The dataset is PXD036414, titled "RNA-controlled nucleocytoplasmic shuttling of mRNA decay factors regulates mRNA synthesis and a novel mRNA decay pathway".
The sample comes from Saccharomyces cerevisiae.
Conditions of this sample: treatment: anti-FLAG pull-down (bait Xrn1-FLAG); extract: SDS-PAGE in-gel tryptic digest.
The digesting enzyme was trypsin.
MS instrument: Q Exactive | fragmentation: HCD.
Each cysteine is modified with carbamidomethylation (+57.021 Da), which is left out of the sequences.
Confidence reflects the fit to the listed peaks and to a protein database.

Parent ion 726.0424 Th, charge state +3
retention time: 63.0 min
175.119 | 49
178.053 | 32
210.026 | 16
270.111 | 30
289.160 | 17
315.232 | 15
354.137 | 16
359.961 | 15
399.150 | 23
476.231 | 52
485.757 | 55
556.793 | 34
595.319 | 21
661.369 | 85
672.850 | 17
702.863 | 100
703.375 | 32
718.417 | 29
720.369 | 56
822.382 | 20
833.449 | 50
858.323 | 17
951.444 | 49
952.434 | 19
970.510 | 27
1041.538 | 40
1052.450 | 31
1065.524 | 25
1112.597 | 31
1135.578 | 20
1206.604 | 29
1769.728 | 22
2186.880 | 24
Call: RTEYVSNTIAAHDNTSLKR (0.90)
Molecular formula: C91H150N30O32 | Calculated mass: 2175.1032 Da | Error: +1.0 ppm | Matched intensity: 47% | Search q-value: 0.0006 | Source protein: RNA polymerase II-associated protein 1 (PAF1, P38351) | Taxon: Saccharomyces cerevisiae | Measured neutral mass: 2175.105 Da | Residues whose order the peaks leave open: R1-T8, N14-K18
Peak labels: 175.119 y1, 476.231 b8 2+, 485.757 y8 2+, 556.793 y10 2+, 718.417 y6, 720.369 prec-NH3 3+, 833.449 y7, 951.444 b8, 970.510 y8, 1041.538 y9, 1112.597 y10, 1135.578 b10, 1206.604 b11